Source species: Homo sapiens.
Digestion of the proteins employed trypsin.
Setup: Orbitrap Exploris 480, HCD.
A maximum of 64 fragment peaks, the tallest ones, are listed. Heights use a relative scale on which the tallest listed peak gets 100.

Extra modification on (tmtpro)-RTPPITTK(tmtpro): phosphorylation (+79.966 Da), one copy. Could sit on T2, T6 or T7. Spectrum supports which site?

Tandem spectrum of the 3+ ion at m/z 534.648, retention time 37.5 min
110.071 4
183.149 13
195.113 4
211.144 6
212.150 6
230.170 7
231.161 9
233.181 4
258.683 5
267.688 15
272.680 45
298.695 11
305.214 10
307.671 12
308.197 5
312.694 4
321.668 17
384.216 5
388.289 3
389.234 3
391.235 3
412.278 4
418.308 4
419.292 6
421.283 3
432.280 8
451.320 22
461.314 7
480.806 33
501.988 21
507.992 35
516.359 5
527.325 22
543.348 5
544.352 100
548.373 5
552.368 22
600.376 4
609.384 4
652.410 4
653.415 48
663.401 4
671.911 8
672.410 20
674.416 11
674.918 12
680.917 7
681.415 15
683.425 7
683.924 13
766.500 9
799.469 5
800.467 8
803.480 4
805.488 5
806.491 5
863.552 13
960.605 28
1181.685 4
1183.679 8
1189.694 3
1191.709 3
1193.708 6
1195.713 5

Putting the modification on T2 matches y6²⁺ at 480.806, y3 at 653.415 and y6 at 960.605; putting it on T6 does not. T2 accounts for y6²⁺ at 480.806, y3 at 653.415 and y6 at 960.605, which T7 cannot do. Position of the modification: T2. Written out: (tmtpro)-RT(ph)PPITTK(tmtpro).

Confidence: 0.99
Interpreted peaks: b2-H3PO4 at 544.352; y3 at 653.415; b2-H3PO4²⁺ at 272.680; y6²⁺ at 480.806; y6 at 960.605; y2 at 552.368; y1 at 451.320; b7-H3PO4²⁺ at 527.325; prec-H3PO4³⁺ at 501.988; b2²⁺ at 321.668; y5 at 863.552; int(PI-CO) at 183.149; whole tag at 305.214; y4 at 766.500; b1²⁺ at 231.161; y5²⁺ at 432.280; b1 at 461.314; int(PI) at 211.144; int(PPI) at 308.197; int(PP) at 195.113